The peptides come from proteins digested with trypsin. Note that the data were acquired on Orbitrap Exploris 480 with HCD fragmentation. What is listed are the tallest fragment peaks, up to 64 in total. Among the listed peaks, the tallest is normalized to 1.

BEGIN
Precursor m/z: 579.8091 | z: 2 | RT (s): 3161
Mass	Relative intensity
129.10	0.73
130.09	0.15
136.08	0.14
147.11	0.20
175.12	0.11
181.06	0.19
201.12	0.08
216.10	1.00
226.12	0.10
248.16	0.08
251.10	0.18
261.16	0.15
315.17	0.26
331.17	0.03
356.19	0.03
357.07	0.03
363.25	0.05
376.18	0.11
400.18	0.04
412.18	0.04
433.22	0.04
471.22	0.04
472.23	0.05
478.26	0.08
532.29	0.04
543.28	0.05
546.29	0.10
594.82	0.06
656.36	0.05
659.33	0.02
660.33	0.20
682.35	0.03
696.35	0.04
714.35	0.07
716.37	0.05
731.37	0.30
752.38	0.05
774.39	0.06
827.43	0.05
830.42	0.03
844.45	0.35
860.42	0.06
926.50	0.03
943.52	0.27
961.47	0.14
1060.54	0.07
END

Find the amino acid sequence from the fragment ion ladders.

Precursor m/z 579.8091, charge 2+, neutral mass 1157.604 Da.

Starting from water plus a proton (19.018), the y series reads from the C-terminus:
y1 147.11: +128.09 = K
y2 261.16: +114.05 = N
y3 376.18: +115.02 = D
y5 546.29: +170.11 = a gap, perhaps A + V, or G + L/I
y6 660.33: +114.04 = N
y7 731.37: +71.04 = A
y8 844.45: +113.08 = L/I
y9 943.52: +99.07 = V
Subtract the last y ion from the whole peptide (MH+): 215.09 = a gap, perhaps N + T, or Q + S

b series (read from the N-terminus; start 1.007, a proton):
b2 216.10: +215.09 = a gap, perhaps N + T, or Q + S
b3 315.17: +99.07 = V

Putting the steps together: (215.09 Da)VLAN(170.11 Da)DNK. This is not a full sequence. Read L as L or I.

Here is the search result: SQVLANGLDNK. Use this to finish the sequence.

215.09 Da is SQ, whose residues add up to 215.091.
170.11 Da is GL, whose residues add up to 170.106.
Total: 1157.604 Da calculated, 1157.604 Da from the precursor.

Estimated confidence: 99%
Ions assigned: 216.10 -> b2, 129.10 -> y1-H2O, 844.45 -> y8, 731.37 -> y7, 943.52 -> y9, 315.17 -> b3, 147.11 -> y1, 660.33 -> y6, 261.16 -> y2, 130.09 -> y1-NH3, 376.18 -> y3, 546.29 -> y5, 714.35 -> y7-NH3, 827.43 -> y8-NH3, 400.18 -> NGLD internal, 356.19 -> LANG internal, 926.50 -> y9-NH3